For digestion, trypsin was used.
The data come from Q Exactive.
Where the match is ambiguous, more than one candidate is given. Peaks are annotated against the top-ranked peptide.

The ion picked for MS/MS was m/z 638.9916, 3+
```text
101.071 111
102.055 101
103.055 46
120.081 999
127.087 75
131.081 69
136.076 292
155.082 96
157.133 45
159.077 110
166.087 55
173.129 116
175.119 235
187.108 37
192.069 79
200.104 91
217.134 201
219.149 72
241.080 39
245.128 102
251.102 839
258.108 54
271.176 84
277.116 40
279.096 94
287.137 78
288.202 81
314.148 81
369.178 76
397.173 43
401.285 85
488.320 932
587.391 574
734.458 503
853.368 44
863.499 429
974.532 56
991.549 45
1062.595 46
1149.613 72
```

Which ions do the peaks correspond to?
y1+ +R = 175.119, y2+ +L = 288.202, y3+ +I = 401.285, y4+ +S = 488.320, y5+ +V = 587.391, y6+ +F = 734.458, y7+ +E = 863.499, y8+ +Q = 991.549, y9+ +A = 1062.595, y10+ +S = 1149.613, b2+ +DY = 279.096, b8+ = 853.368, y2-NH3+ = 271.176, y8-NH3+ = 974.532, a2+ = 251.102, int. GP-CO = 127.087, int. SA-CO = 131.081, int. GP = 155.082, int. SA = 159.077, int. SV = 187.108, int. AQ = 200.104, int. PF-CO = 217.134, int. PF = 245.128, int. QE = 258.108, int. EF = 277.116, int. SAQ = 287.137, Q immonium = 101.071, E immonium = 102.055, F immonium = 120.081, Y immonium = 136.076

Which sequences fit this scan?
DYGPFSVSAQEFVSILR 0.99

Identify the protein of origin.
Sulfite reductase [NADPH] flavoprotein alpha-component (cysJ, O32214), residues 371 to 387.

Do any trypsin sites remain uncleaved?
There are none.